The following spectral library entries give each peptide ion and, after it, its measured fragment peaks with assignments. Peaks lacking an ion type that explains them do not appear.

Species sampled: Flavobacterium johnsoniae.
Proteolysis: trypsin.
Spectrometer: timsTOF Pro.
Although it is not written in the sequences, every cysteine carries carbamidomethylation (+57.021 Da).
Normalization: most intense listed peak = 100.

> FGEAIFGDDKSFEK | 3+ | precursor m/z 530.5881
{334.137, 11.0} b3
{371.194, 7.7} internal GEAI
{405.174, 13.6} b4
{423.223, 3.4} y3
{490.266, 13.5} a5
{510.255, 17.5} y4
{518.259, 4.1} b5
{638.350, 8.3} y5
{735.372, 2.9} y6-H2O
{753.376, 15.0} y6
{868.406, 3.9} y7
{907.419, 8.0} y8-H2O
{925.425, 67.2} y8
{1072.494, 100.0} y9
{1185.588, 27.2} y10
{1256.614, 47.5} y11
{1367.643, 10.8} y12-H2O
{1424.668, 5.3} y13-H2O
{1442.685, 51.7} y13
Probability: 99%

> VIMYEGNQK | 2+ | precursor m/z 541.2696
{258.148, 7.3} y2-NH3
{389.219, 4.7} y3
{557.259, 6.7} y5-H2O
{575.273, 17.2} y5
{738.346, 33.6} y6
{869.382, 100.0} y7
Probability: 95%